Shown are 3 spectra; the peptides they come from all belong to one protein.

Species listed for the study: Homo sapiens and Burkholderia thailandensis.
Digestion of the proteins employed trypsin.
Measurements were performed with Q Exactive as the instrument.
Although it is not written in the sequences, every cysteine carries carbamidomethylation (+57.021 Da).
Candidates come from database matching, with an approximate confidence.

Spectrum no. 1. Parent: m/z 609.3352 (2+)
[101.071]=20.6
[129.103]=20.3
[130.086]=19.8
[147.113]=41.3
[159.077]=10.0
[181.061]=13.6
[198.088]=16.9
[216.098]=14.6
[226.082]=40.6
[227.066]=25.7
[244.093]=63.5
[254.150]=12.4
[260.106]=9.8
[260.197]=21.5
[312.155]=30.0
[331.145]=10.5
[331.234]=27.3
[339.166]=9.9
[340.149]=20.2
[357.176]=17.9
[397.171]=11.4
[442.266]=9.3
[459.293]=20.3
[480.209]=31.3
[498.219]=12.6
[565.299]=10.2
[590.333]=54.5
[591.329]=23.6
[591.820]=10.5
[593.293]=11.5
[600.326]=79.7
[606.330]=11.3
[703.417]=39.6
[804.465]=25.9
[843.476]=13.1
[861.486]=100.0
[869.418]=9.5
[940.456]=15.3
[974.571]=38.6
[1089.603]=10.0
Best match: QDIGTIMQALK
How sure: near certain, 99%
Identified fragments:
[101.071]=20.6 a1+
[129.103]=20.3 y1-H2O+
[130.086]=19.8 y1-NH3+
[147.113]=41.3 y1+
[159.077]=10.0 GT internal
[181.061]=13.6 unassigned
[198.088]=16.9 unassigned
[216.098]=14.6 a2+
[226.082]=40.6 b2-H2O+
[227.066]=25.7 b2-NH3+
[244.093]=63.5 b2+
[254.150]=12.4 unassigned
[260.106]=9.8 MQ internal
[260.197]=21.5 y2+
[312.155]=30.0 unassigned
[331.145]=10.5 MQA internal
[331.234]=27.3 y3+
[339.166]=9.9 b3-H2O+
[340.149]=20.2 b3-NH3+
[357.176]=17.9 b3+
[397.171]=11.4 b4-NH3+
[442.266]=9.3 y4-NH3+
[459.293]=20.3 y4+
[480.209]=31.3 unassigned
[498.219]=12.6 b5-NH3+
[565.299]=10.2 unassigned
[590.333]=54.5 y5+
[591.329]=23.6 unassigned
[591.820]=10.5 unassigned
[593.293]=11.5 unassigned
[600.326]=79.7 precursor-H2O++
[606.330]=11.3 unassigned
[703.417]=39.6 y6+
[804.465]=25.9 y7+
[843.476]=13.1 y8-H2O+
[861.486]=100.0 y8+
[869.418]=9.5 b8-H2O+
[940.456]=15.3 b9-H2O+
[974.571]=38.6 y9+
[1089.603]=10.0 y10+

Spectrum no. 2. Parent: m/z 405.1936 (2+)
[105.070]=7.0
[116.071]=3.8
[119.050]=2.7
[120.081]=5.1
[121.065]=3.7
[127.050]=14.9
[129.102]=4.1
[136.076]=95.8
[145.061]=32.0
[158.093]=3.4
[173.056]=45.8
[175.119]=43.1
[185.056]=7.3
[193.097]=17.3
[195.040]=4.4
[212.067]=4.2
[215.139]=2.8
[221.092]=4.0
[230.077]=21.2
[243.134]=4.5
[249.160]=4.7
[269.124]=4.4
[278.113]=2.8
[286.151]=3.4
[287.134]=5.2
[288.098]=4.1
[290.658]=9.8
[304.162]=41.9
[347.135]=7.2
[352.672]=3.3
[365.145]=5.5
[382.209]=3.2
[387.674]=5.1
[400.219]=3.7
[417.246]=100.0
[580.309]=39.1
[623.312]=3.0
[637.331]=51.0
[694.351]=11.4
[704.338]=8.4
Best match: DGGYLER
How sure: near certain, 99%
Identified fragments:
[105.070]=7.0 unassigned
[116.071]=3.8 unassigned
[119.050]=2.7 unassigned
[120.081]=5.1 unassigned
[121.065]=3.7 unassigned
[127.050]=14.9 unassigned
[129.102]=4.1 unassigned
[136.076]=95.8 imm. Y
[145.061]=32.0 a2+
[158.093]=3.4 y1-NH3+
[173.056]=45.8 b2+
[175.119]=43.1 y1+
[185.056]=7.3 unassigned
[193.097]=17.3 GY-CO internal
[195.040]=4.4 unassigned
[212.067]=4.2 b3-H2O+
[215.139]=2.8 LE-CO internal
[221.092]=4.0 GY internal
[230.077]=21.2 b3+
[243.134]=4.5 LE internal
[249.160]=4.7 unassigned
[269.124]=4.4 unassigned
[278.113]=2.8 GGY internal
[286.151]=3.4 y2-H2O+
[287.134]=5.2 y2-NH3+
[288.098]=4.1 unassigned
[290.658]=9.8 y4++
[304.162]=41.9 y2+
[347.135]=7.2 unassigned
[352.672]=3.3 unassigned
[365.145]=5.5 unassigned
[382.209]=3.2 unassigned
[387.674]=5.1 unassigned
[400.219]=3.7 y3-NH3+
[417.246]=100.0 y3+
[580.309]=39.1 y4+
[623.312]=3.0 unassigned
[637.331]=51.0 y5+
[694.351]=11.4 y6+
[704.338]=8.4 unassigned

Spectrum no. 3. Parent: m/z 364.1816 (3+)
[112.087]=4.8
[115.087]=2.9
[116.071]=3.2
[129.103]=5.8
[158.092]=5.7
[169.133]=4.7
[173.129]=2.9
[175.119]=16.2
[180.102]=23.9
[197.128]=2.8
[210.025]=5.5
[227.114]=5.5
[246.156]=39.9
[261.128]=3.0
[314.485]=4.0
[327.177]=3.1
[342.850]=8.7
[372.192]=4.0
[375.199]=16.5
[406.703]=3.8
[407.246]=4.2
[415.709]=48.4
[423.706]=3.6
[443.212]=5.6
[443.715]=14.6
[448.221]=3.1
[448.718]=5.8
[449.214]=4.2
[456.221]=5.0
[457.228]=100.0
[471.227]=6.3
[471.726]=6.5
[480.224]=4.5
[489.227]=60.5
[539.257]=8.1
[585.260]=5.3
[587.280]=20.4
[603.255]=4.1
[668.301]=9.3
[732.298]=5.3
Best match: IM[Oxidation]SRPDEAR
How sure: near certain, 99%
Identified fragments:
[112.087]=4.8 imm. R-NH3
[115.087]=2.9 unassigned
[116.071]=3.2 unassigned
[129.103]=5.8 unassigned
[158.092]=5.7 y1-NH3+
[169.133]=4.7 unassigned
[173.129]=2.9 unassigned
[175.119]=16.2 y1+
[180.102]=23.9 unassigned
[197.128]=2.8 b2-CH4SO+
[210.025]=5.5 unassigned
[227.114]=5.5 unassigned
[246.156]=39.9 y2+
[261.128]=3.0 b2+
[314.485]=4.0 unassigned
[327.177]=3.1 unassigned
[342.850]=8.7 precursor-CH4SO+++
[372.192]=4.0 y6++
[375.199]=16.5 y3+
[406.703]=3.8 y7-H2O++
[407.246]=4.2 unassigned
[415.709]=48.4 y7++
[423.706]=3.6 unassigned
[443.212]=5.6 unassigned
[443.715]=14.6 unassigned
[448.221]=3.1 unassigned
[448.718]=5.8 unassigned
[449.214]=4.2 unassigned
[456.221]=5.0 SRPD internal
[457.228]=100.0 y8-CH4SO++
[471.227]=6.3 unassigned
[471.726]=6.5 unassigned
[480.224]=4.5 y8-H2O++
[489.227]=60.5 y8++
[539.257]=8.1 unassigned
[585.260]=5.3 unassigned
[587.280]=20.4 y5+
[603.255]=4.1 unassigned
[668.301]=9.3 unassigned
[732.298]=5.3 unassigned

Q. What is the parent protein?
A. Type II secretion system core protein G (gspG, A0AAW9CVH3, Burkholderia thailandensis).

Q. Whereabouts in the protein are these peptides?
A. IMSRPDEAR (41-49), QDIGTIMQALK (55-65), DGGYLER (99-105).

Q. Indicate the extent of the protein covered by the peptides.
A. 18% coverage, from 27 of 150 residues.